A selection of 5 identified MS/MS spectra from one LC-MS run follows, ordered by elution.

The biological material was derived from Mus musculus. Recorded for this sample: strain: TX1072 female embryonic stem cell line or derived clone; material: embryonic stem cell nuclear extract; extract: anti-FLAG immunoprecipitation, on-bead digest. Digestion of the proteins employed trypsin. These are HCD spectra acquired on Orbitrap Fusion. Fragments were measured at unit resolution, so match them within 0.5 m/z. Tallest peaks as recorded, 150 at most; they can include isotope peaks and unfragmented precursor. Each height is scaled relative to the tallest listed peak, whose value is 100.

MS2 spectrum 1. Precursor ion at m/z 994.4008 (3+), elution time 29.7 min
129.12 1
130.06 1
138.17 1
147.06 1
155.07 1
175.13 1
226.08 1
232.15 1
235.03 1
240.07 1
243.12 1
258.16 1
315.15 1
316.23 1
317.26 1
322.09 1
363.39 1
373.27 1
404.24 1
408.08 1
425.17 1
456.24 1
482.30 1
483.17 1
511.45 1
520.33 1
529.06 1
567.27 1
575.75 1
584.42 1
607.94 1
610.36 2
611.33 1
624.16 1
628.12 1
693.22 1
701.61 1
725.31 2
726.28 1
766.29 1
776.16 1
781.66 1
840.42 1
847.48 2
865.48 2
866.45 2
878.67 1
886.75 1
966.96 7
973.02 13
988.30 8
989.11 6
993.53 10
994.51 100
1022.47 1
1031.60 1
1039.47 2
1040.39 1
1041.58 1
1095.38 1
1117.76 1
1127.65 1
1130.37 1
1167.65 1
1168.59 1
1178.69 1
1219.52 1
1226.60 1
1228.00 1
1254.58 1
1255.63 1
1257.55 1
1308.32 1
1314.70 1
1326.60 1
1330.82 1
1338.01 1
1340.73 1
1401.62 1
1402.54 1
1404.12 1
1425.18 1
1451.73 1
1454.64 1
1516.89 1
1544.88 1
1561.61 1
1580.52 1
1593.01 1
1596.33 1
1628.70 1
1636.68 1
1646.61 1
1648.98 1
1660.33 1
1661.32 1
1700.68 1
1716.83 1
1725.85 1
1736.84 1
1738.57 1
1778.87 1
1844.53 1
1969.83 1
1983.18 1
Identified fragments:
y17-H2O(2+) 973.02
p-H2O(3+) 988.30
y5 610.36
y9 1039.47
y6 725.31
y4 482.30
y12(2+) 701.61
y7 840.42
y9 M+1 1040.39
y11 1254.58
y11 M+1 1255.63
y9-NH3 1022.47
y6 M+1 726.28
y9(2+) 520.33
y10 1167.65
y1 175.13
y5 M+1 611.33
y8(2+) 456.24
y2 322.09
y10(2+) 584.42
b11 1219.52
y4 M+1 483.17
y3 425.17
y6(2+) 363.39
b24(2+) 1330.82
y12 1401.62
b14 1580.52
Peptide matches: {"STCHNQNSM(+15.99)SICEEFSQQADDKGCFR": "99%"}
Molecular formula: C118H181N37O46S4; Calculated monoisotopic mass: 2980.1844 Da; Protein's organism: Mus musculus; Residues whose order the peaks leave open: S1-I11, C12-E14

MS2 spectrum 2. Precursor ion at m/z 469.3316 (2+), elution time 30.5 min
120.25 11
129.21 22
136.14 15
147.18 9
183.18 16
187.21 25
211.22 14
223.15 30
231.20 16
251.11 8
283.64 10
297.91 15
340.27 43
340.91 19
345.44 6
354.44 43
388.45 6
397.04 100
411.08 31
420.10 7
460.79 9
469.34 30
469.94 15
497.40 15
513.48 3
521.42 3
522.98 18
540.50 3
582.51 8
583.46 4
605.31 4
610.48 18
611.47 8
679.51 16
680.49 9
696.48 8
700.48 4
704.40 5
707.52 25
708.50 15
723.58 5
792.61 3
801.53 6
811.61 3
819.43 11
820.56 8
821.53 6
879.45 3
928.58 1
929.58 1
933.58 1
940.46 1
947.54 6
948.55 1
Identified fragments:
b6(2+) 354.44
b7(2+) 411.08
b6 707.52
a6 679.51
y2 231.20
b4 497.40
b5(2+) 297.91
b6 M+1 708.50
a7 792.61
y5 540.50
Peptide matches: {"LRKVPLLV": "90%"}
Molecular formula: C45H84N12O9; Calculated monoisotopic mass: 936.6484 Da; Protein's organism: Mus musculus; Residues whose order the peaks leave open: L1-K3

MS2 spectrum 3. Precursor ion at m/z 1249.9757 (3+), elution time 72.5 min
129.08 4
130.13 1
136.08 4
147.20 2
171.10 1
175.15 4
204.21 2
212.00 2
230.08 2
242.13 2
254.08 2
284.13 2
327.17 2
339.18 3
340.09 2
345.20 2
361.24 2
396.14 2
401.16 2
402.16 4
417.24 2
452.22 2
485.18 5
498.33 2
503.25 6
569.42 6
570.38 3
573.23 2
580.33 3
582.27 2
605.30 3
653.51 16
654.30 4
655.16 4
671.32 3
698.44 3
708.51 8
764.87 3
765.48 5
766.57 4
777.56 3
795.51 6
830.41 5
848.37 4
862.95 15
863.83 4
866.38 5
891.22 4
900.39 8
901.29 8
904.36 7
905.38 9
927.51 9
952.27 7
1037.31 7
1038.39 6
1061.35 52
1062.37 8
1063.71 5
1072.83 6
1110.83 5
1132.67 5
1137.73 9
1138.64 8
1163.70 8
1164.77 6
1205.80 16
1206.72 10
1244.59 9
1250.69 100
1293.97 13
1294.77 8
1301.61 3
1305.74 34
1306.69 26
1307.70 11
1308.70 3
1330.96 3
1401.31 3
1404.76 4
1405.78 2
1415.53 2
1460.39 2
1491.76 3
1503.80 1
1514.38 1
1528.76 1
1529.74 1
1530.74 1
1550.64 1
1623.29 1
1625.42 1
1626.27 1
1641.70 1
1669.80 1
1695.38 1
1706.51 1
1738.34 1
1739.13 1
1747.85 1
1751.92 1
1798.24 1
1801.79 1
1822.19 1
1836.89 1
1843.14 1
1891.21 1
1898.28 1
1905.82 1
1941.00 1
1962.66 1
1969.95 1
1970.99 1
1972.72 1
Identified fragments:
y12 1305.74
y12 M+1 1306.69
y12(2+) 653.51
y26-NH3(3+) or y26-H2O(3+) 862.95
y10 1137.73
b16(2+) 708.51
y10 M+1 1138.64
b5 503.25
b24(2+) 1072.83
y10(2+) 569.42
b24-H2O(2+) 1063.71
y22(2+) 1110.83
y1-H2O 129.08
b4 402.16
y13 1404.76
b17(2+) 764.87
b7 671.32
y5 605.30
y14 1491.76
y27(2+) 1330.96
y13 M+1 1405.78
y3 361.24
y1 147.20
b13(2+) 573.23
b2 230.08
b6-H2O 582.27
y2-H2O 242.13
y30(2+) 1460.39
b17 1528.76
b17 M+1 1529.74
Peptide matches: {"TKGDTPASAASTGAAQIISAAGDTLSVPAPAVQHEDTIK": "98%"}
Molecular formula: C159H263N45O59; Calculated monoisotopic mass: 3746.8963 Da; Protein's organism: Mus musculus; Residues whose order the peaks leave open: T1-K2, G3-D4, P6-A7, S8-A9, A10-T12, A14-Q16, I18-T24, P28-A29, P30-H34, E35-D36, T37-I38

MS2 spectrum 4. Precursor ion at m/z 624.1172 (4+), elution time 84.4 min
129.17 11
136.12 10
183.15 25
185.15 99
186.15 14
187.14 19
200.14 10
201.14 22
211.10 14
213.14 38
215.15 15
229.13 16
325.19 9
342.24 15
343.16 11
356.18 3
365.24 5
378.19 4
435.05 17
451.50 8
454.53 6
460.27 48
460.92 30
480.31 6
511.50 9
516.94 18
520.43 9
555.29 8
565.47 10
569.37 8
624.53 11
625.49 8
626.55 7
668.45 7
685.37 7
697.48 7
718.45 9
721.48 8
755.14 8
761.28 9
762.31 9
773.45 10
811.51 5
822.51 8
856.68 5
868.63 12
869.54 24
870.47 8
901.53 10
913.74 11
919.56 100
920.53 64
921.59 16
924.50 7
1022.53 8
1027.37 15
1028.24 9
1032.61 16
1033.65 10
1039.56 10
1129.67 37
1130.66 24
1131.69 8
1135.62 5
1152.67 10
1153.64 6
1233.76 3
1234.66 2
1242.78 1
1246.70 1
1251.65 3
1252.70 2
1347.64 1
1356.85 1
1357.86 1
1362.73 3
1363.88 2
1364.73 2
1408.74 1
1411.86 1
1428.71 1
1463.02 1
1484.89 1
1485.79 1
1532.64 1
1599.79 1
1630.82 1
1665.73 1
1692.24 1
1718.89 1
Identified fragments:
y8 919.56
a2 185.15
y8 M+1 920.53
y8(2+) 460.27
b2 213.14
y10 1129.67
y3(2+) 183.15
y10 M+1 1130.66
y2-NH3 201.14
y9(2+) 516.94
y9 1032.61
y18(2+) 1027.37
b3 342.24
y1-H2O 129.17
y16(2+) 913.74
y10(2+) or y15-H2O(3+) 565.47
y2-H2O 200.14
y8-H2O 901.53
y9 M+1 1033.65
y20(3+) 761.28
b3-NH3 325.19
y19(3+) 718.45
b5 555.29
b10(2+) 569.37
y7 822.51
y6 721.48
y18(3+) 685.37
b6 668.45
y4 480.31
y3 365.24
y15(2+) 856.68
b11 1251.65
b11-H2O 1233.76
b11 M+1 1252.70
y12 1356.85
y11 1242.78
y12 M+1 1357.86
y13 1484.89
Peptide matches: {"LVEVNLNNIKNIPIPTLKDFAK": "99%"}
Molecular formula: C115H193N29O32; Calculated monoisotopic mass: 2492.4366 Da; Protein's organism: Mus musculus; Residues whose order the peaks leave open: L1-V2, N8-I9, L17-K18, F20-K22

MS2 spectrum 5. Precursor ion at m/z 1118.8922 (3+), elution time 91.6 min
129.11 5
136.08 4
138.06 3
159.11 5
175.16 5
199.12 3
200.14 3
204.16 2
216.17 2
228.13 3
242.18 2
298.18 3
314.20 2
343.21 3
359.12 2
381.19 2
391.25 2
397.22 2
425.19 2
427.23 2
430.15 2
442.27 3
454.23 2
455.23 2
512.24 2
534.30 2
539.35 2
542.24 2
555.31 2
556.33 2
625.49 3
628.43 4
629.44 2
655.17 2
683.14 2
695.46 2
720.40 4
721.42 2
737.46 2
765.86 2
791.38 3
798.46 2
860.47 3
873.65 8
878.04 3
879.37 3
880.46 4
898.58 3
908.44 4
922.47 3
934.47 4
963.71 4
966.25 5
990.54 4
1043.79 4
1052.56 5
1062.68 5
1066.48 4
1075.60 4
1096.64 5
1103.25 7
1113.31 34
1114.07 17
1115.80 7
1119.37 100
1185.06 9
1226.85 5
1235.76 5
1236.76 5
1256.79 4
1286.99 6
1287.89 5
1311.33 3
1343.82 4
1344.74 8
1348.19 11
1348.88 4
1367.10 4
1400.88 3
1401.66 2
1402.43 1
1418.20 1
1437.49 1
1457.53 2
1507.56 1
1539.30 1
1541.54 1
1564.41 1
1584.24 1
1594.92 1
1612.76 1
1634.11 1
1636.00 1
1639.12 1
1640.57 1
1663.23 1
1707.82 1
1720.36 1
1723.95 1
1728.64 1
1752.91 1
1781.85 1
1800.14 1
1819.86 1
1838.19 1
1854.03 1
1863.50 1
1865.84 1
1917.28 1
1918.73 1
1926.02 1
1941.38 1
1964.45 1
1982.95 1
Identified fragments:
p-H2O(3+) 1113.31
y21(2+) 1185.06
y15(2+) 873.65
b21(2+) 1103.25
y23(2+) 1286.99
y1 175.16
a10 1096.64
y25(3+) 934.47
y10(2+) 625.49
y25(2+) 1400.88
b4 442.27
b2 228.13
b3 343.21
y26(2+) 1457.53
b4-NH3 425.19
y3-NH3 427.23
y2-NH3 314.20
y11(2+) 683.14
y28(2+) 1564.41
Peptide matches: {"QVDVLIDTCHGEDALPNGLDVTFEVTELRR": "99%"}
Molecular formula: C144H232N40O50S; Calculated monoisotopic mass: 3353.6562 Da; Protein's organism: Mus musculus; Residues whose order the peaks leave open: Q1-V2, I6-D7, T8-C9, H10-L15, P16-L19, T22-R29